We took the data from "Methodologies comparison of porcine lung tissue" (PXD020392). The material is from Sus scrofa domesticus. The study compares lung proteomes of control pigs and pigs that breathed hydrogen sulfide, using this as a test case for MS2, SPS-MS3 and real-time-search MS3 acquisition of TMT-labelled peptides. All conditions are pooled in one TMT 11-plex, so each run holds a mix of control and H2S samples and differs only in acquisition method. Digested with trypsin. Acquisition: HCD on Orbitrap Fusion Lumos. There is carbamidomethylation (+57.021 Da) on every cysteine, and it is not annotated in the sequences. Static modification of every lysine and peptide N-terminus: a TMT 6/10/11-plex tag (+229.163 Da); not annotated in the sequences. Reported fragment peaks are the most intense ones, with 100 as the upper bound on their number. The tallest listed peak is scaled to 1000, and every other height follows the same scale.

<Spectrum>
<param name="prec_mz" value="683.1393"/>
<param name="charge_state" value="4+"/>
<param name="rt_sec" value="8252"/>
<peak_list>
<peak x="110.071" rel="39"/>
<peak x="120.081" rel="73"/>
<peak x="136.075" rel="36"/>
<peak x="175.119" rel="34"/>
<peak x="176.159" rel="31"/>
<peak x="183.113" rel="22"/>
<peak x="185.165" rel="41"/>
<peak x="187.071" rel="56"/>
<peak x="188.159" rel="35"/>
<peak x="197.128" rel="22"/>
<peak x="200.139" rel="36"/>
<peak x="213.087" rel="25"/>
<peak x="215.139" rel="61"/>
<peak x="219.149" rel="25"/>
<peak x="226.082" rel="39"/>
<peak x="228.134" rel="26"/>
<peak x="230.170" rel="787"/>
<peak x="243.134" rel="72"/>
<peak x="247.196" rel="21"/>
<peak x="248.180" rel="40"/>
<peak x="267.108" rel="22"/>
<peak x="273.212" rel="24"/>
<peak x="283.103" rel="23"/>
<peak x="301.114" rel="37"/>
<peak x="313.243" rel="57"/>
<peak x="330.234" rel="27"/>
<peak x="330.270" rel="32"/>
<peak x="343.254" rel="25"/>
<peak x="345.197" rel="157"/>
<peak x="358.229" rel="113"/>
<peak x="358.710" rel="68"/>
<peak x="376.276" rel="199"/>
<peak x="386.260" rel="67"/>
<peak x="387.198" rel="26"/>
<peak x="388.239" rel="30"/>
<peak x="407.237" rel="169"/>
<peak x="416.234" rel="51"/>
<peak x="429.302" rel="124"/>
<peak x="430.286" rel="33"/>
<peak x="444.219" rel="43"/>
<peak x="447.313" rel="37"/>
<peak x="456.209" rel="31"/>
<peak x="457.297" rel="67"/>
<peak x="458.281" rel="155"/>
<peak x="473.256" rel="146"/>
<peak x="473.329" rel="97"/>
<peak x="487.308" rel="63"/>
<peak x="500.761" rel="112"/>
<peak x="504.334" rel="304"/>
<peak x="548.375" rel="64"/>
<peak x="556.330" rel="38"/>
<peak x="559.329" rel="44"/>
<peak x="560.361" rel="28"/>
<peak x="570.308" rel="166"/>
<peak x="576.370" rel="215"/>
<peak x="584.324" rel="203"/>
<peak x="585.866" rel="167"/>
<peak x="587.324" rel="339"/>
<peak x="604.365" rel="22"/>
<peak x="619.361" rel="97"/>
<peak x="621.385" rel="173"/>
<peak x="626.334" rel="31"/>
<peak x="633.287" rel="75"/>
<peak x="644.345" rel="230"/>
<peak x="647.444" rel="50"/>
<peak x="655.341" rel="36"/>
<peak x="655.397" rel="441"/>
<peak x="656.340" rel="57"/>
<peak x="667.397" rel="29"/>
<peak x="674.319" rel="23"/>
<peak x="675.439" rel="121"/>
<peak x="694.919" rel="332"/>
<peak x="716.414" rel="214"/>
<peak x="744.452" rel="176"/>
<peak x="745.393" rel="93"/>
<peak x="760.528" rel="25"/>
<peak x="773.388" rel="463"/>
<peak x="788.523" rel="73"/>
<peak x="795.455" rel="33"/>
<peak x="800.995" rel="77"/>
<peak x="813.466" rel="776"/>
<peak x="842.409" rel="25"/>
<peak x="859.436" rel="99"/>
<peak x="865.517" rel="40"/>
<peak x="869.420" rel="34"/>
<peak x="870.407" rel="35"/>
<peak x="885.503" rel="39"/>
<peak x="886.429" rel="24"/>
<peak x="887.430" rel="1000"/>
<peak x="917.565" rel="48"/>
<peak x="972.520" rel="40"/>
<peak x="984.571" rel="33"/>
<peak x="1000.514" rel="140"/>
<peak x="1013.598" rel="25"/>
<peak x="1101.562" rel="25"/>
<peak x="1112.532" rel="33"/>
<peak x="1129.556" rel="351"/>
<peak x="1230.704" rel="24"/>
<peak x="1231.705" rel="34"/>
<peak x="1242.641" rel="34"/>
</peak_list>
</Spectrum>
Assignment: DLEGENIEIVFAKPPDQK
Assignment confidence: 0.99
Competing matches: -
Modifications: only the fixed ones; Monoisotopic mass: 2728.5256 Da; Error: +0.9 ppm; Intensity explained: 73%; Bonds covered: 17 of 17; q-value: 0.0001; Residues the ladder does not order: none
Interpreted peaks: 120.081 Imm-F, 187.071 internal-EG, 200.139 internal-NI-CO, 213.087 internal-PD, 215.139 internal-LE-CO, 228.134 internal-NI, 230.170 intact tag, 243.134 internal-LE, 283.103 internal-GEN-H2O, 301.114 internal-GEN, 345.197 b1+, 358.710 y4++, 376.276 y1+, 407.237 y5++, 429.302 internal-AK, 430.286 a2+, 458.281 b2+, 487.308 y2-NH3+, 504.334 y2+, 559.329 a3+, 576.370 internal-FAK, 585.866 y6++, 587.324 b3+, 619.361 y3+, 621.385 y7++, 626.334 b4-H2O+, 644.345 b4+, 667.397 internal-KPPD, 675.439 internal-VFAK, 694.919 y8++, 716.414 y4+, 744.452 y9++, 745.393 a5+, 773.388 b5+, 795.455 y5-H2O+, 800.995 y10++, 813.466 y5+, 859.436 a6+, 865.517 y11++, 869.420 b6-H2O+, 870.407 b6-NH3+, 887.430 b6+, 972.520 a7+, 1000.514 b7+, 1101.562 a8+, 1112.532 b8-NH3+, 1129.556 b8+, 1242.641 b9+